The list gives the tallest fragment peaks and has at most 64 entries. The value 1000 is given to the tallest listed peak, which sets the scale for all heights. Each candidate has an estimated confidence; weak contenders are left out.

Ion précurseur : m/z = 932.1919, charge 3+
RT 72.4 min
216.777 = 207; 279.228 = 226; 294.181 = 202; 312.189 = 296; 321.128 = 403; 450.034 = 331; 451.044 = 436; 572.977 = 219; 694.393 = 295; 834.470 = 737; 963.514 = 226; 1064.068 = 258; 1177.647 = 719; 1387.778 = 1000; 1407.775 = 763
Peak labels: y7 = 834.470, y8 = 963.514, y10 = 1177.647, y12 = 1387.778, y12^2+ = 694.393, b13 = 1407.775, internal LPT-H2O = 294.181, internal LPT = 312.189
Possible peptides:
  KPVLPTIQSNDLTPLTLEPLNSYLK (60%)
Measured neutral mass: 2793.554 Da

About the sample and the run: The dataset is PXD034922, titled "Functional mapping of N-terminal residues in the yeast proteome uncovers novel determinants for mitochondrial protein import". Species sampled: Saccharomyces cerevisiae. Proteins were subjected to digestion with trypsin. Peptides were fragmented with HCD and the spectra were recorded on Q Exactive.